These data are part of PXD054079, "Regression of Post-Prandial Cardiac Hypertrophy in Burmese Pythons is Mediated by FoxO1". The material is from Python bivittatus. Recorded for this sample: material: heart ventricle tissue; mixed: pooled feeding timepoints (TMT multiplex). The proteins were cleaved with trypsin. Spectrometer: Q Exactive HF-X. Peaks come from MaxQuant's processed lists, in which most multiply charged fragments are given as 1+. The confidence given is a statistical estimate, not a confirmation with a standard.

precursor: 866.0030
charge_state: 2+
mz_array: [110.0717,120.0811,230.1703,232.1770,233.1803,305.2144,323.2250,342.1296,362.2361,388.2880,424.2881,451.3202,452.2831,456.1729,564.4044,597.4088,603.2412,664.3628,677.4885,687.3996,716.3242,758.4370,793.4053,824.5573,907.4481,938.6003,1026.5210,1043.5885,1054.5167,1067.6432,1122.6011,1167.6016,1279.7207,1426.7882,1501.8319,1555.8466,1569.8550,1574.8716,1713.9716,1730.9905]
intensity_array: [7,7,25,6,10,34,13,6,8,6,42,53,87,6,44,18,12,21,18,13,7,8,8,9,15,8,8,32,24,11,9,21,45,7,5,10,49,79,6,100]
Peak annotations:
y1 +K[+304.2071] 451.3202
y2 +L 564.4044
y3 +I 677.4885
y4 +F 824.5573
y5 +N 938.6003
y6 +E 1067.6432
y8 +PD 1279.7207
b1 +[+304.2071]-F 452.2831
b3 +PD 664.3628
b4 +E 793.4053
b5 +N 907.4481
b6 +F 1054.5167
b7 +I 1167.6016
a1 424.2881
a6 1026.5210
precursor 1730.9905
PDE internal 342.1296
PDEN internal 456.1729
PDENF internal 603.2412
PDENFI internal 716.3242
immonium F 120.0811
intact tag 305.2144
Rank 1: [+304.2071]-FPDENFILK[+304.2071] (firm, 99%)
PTMs: a TMTpro tag on the N-terminus and a TMTpro tag on K9
Precursor mass error: +0.8 ppm
Bonds covered: 7 of 8
Protein match: Peptidyl-prolyl cis-trans isomerase (LOC103049223, A0A9F2WIA8)
Organism: Python bivittatus